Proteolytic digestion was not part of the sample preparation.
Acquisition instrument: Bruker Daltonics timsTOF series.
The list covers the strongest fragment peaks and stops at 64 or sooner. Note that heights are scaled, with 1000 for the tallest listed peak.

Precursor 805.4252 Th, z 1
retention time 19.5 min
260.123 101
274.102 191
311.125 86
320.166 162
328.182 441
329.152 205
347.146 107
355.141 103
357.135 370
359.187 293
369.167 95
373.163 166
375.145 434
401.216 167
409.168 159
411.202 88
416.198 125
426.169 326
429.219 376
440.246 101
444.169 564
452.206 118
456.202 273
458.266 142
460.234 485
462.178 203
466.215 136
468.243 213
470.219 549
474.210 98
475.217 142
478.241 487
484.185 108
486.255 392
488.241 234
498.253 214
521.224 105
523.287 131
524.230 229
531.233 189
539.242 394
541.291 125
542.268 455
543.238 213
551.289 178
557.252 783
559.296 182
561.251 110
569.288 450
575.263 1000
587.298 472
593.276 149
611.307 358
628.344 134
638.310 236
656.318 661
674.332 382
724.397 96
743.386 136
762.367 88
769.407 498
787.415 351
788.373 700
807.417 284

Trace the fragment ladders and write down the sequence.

The neutral mass of the precursor (m/z 805.4252, 1+) is 804.418 Da.

y ladder (C-terminus first), start = water + proton (19.018):
y? 320.166: +301.148 = an open gap
y? 478.241: +158.075 = a gap that fits A + S, or G + T (order open)
y? 593.276: +115.035 = D
From the last y ion to the intact peptide (MH+): 212.15 = a gap that fits L/I + V (order open)

The b series goes from the N-terminus, and its starting value is a proton (1.007):
b? 328.182: +327.175 = an open gap
b? 429.219: +101.037 = T
b? 486.255: +57.036 = G
b? 587.298: +101.043 = T
b? 674.332: +87.034 = S
Remaining mass between the last b ion and MH+ - H2O: 113.08 = L/I

Partial sequence: {212.15}DTGTSL. Mass does not tell L from I, so L stands for either.

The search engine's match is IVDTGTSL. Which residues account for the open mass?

Gap 212.15 -> IV (212.152)
Calculated mass 804.423 Da; observed 804.418 Da.

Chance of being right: 99%
Peak assignments:
ion	m/z
int. TGT	260.12
int. DTG	274.10
y3	320.17
b3	328.18
y4-18	359.19
int. VDTG	373.16
int. DTGT	375.15
b4	429.22
y5-18	460.23
b5-18	468.24
y5	478.24
b5	486.26
a6	559.30
b6-18	569.29
y6-18	575.26
b6	587.30
y6	593.28
b7-18	656.32
b7	674.33
precursor-18	787.42
precursor-17	788.37